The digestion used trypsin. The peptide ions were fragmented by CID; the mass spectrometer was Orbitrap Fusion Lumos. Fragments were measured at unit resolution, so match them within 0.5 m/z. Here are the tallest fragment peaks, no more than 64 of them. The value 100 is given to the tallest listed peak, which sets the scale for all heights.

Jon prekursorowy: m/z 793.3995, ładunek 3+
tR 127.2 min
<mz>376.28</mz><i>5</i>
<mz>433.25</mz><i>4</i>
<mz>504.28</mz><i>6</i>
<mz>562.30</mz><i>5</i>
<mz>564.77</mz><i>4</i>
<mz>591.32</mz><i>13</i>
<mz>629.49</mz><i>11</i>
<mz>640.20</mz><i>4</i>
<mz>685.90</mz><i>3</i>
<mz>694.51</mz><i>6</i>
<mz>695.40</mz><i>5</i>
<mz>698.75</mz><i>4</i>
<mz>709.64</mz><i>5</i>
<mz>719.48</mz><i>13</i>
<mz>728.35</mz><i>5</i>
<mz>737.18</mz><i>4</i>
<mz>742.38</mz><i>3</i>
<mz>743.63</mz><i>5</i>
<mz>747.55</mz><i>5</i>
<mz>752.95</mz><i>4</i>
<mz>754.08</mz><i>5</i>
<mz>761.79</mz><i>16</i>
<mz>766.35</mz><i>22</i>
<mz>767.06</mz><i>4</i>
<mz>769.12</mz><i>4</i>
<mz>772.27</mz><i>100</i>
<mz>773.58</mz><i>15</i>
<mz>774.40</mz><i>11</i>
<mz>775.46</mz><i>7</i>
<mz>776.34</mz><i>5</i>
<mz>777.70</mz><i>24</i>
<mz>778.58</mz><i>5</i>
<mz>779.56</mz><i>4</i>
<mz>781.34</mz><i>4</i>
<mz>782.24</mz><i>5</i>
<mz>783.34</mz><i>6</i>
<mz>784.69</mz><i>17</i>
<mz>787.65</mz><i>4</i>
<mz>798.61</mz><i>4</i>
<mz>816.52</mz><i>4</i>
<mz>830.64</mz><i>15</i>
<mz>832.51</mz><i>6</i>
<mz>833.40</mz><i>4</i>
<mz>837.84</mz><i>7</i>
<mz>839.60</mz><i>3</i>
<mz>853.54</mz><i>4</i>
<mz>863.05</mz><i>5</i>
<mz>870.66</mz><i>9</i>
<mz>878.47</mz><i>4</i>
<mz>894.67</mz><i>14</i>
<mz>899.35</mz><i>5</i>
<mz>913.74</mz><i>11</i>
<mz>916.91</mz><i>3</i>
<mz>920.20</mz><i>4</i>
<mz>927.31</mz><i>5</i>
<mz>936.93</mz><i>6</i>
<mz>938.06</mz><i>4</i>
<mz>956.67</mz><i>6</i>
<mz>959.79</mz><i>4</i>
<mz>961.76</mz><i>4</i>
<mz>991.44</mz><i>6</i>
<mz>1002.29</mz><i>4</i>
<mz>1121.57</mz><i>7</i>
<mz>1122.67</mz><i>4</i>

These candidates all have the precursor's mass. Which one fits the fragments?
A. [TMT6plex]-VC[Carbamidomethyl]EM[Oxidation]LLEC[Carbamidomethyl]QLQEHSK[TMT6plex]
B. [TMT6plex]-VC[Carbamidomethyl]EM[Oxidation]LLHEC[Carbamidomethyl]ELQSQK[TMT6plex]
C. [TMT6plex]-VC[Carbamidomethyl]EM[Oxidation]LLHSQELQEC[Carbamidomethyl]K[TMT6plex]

B.

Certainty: 99%
Interpreted peaks: y1 at 376.28; y2 at 504.28; y3 at 591.32; y4 at 719.48; y5 at 832.51; y7 at 1121.57; y9^2 at 694.51; b5 at 878.47; b6 at 991.44; b7^2 at 564.77; b8^2 at 629.49; b11^2 at 830.64; b12^2 at 894.67; y5 M+1 at 833.40; y7 M+1 at 1122.67